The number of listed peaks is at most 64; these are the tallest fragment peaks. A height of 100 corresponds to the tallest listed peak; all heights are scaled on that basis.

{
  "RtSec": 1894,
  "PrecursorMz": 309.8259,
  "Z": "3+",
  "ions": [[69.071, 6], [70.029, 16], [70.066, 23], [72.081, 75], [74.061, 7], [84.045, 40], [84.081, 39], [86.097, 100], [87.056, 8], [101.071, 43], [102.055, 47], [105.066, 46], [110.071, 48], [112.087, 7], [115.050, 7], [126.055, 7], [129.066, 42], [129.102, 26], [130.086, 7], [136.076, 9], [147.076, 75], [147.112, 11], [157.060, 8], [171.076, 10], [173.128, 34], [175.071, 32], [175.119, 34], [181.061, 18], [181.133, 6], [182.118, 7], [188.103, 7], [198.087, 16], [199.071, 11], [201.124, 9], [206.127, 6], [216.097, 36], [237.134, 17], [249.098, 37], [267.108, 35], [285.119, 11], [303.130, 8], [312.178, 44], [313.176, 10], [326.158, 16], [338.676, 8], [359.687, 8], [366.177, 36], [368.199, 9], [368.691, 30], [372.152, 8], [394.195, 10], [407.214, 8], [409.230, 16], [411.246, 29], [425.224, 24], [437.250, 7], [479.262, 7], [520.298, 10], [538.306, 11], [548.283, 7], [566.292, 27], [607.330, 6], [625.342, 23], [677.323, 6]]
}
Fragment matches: 147.112 -> y1 | 74.061 -> y1++ | 538.306 -> y4 | 625.342 -> y5 | 313.176 -> y5++ | 216.097 -> b2 | 303.130 -> b3 | 129.102 -> y1-H2O | 130.086 -> y1-NH3 | 520.298 -> y4-H2O | 607.330 -> y5-H2O | 198.087 -> b2-H2O | 199.071 -> b2-NH3 | 285.119 -> b3-H2O | 372.152 -> b4-H2O | 188.103 -> a2 | 84.081 -> imm(K-NH3) | 86.097 -> imm(L/I) | 87.056 -> imm(N)
Likeliest peptide: TNSSMFLK (less likely)
Precursor neutral mass: 926.456 Da

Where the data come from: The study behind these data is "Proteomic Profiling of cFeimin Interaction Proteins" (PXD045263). Sample organism: Homo sapiens. Sample details: strain: HSkMC; material: skeletal muscle cells; genotype: overexpression of Flag-tagged cFeimin; treatment: adenoviral infection; bait Flag-cFeimin; time: 48 h differentiation; extract: anti-Flag (DYKDDDK) agarose pull-down; fraction: gel region 75-150 kDa. Proteolytic enzyme: trypsin. Acquisition: HCD on Orbitrap Fusion.